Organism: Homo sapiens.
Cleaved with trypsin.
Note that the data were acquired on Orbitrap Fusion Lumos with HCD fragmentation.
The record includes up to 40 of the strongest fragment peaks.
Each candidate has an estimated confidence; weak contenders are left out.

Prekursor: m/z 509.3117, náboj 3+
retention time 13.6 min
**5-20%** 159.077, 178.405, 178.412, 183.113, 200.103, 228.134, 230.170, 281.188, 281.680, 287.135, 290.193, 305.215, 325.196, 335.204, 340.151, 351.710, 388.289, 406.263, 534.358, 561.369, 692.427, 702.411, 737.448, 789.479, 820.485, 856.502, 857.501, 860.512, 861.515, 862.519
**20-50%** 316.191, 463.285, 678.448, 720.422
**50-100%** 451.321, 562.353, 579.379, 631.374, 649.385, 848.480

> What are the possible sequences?
[TMTpro]-TGVSAQVQK[TMTpro]
How sure: almost certain
Other candidates: none

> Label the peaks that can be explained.
y1 451.32
y2 579.38
y2++ 290.19
y3 678.45
b1 406.26
b2 463.29
b3 562.35
b4 649.39
b5 720.42
b6 848.48
y2-H2O 561.37
y2-NH3++ 281.68
y4-NH3 789.48
y5-NH3 860.51
b4-H2O 631.37
b5-H2O 702.41
a3 534.36
a5 692.43
a6 820.49
internal SA 159.08
internal AQ 200.10
internal QV 228.13
internal SAQ 287.14
intact tag 305.22

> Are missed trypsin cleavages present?
The peptide contains none.

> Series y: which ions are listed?
y1, y2 and y3.